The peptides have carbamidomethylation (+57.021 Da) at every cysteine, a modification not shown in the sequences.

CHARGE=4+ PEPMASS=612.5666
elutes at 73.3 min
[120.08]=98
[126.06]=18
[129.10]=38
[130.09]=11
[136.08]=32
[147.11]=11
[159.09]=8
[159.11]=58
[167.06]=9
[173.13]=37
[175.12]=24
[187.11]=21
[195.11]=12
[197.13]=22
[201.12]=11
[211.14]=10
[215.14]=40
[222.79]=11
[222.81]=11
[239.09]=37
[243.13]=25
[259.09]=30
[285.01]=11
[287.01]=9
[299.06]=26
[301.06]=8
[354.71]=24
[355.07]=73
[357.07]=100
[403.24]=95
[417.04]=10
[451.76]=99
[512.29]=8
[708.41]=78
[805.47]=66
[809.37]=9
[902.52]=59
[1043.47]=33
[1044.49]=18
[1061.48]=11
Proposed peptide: SVLDHTSSFSLEELPPPVHLSR (confidence 90%)
Mass error: -4.9 ppm | Intensity explained: 66% | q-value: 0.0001 | Species: Mus musculus | Neutral mass: 2446.237 Da | Residues the ladder does not order: S1-V2, L3-S10, L11-L14, P17-V18, H19-S21
Fragment annotation: 175.12 y1, 512.29 y4, 708.41 y6, 354.71 y6^2+, 805.47 y7, 403.24 y7^2+, 902.52 y8, 451.76 y8^2+, 187.11 b2, 1061.48 b10, 809.37 b8-18, 1043.47 b10-18, 159.11 a2, 173.13 internal SL-28, 195.11 internal PP, 197.13 internal PV, 201.12 internal SL, 211.14 internal LP, 215.14 internal LE-28, 243.13 internal LE, 259.09 internal EE, 120.08 immonium F

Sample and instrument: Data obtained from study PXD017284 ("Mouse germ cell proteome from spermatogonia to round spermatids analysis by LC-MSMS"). Sample organism: Mus musculus. Recorded for this sample: material: male germ cells; fraction: fraction 3. The peptides result from digestion with trypsin. Instrument and fragmentation method: Q Exactive HF, HCD.